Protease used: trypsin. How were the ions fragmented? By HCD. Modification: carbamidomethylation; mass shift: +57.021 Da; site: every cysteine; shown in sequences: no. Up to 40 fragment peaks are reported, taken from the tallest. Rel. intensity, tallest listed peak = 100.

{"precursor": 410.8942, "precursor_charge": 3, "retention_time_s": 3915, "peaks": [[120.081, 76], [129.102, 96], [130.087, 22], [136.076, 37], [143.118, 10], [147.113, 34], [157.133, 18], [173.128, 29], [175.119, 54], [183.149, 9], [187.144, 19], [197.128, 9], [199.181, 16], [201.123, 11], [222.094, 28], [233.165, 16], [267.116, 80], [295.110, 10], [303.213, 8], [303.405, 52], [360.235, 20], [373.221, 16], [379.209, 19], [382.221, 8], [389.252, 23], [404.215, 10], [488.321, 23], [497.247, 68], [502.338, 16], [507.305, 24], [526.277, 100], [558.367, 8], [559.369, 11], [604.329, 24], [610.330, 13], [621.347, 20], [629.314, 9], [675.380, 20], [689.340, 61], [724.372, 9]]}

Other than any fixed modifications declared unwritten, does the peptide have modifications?
No reportable modification.

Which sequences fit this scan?
RAPGDLNFGKR, probability 99%

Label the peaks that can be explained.
120.08 -> imm(F), 175.12 -> y1, 303.21 -> y2, 360.24 -> y3, 382.22 -> b4, 497.25 -> b5, 507.31 -> y4, 610.33 -> b6, 621.35 -> y5, 724.37 -> b7

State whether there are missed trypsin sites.
The peptide has 2, after R1 and K10.

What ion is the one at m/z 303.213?
At m/z 303.213 the ion is y2, which denotes the last 2 residues (KR), charge 1+.